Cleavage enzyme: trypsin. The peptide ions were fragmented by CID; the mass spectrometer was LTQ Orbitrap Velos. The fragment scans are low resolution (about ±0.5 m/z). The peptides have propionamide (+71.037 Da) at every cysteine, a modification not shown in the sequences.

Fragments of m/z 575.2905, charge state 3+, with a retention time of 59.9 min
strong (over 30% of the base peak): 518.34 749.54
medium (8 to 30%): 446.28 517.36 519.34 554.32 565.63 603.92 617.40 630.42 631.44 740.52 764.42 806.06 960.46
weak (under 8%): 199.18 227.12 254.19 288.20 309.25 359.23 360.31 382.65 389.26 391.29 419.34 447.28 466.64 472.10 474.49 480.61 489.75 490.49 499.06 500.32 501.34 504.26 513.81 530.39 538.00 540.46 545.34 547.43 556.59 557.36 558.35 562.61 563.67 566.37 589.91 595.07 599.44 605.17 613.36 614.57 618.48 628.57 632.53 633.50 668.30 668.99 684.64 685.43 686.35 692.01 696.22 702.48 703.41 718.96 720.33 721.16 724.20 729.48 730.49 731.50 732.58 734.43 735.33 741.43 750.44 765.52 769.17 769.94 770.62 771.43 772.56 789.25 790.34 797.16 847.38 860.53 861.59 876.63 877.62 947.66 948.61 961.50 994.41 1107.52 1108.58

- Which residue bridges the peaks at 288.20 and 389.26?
  The separation is 101.06, consistent with threonine (T) at residue mass 101.05.

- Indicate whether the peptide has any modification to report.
  No reportable modification.

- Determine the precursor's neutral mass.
  1722.850 Da, the result of (m/z minus 1.00728) times 3.

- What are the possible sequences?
  ILDDKDMEFVETLR, 0.99

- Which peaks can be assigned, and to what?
  749.54,y12 2+
518.34,y4
806.06,y13 2+
554.32,b9 2+
617.40,y5
603.92,b10 2+
960.46,b8
519.34,y4 isotope
764.42,y6
740.52,y12-H2O 2+
389.26,y3
1107.52,b9
500.32,y4-H2O
227.12,b2
668.30,b11 2+
288.20,y2
692.01,y11 2+
199.18,a2
1108.58,b9 isotope
618.48,y5 isotope
718.96,b12 2+
765.52,y6 isotope
961.50,b8 isotope

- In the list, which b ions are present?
  b2, b8, b9, b10, b11 and b12.

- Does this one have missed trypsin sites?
  Number missed: 1, directly after K5.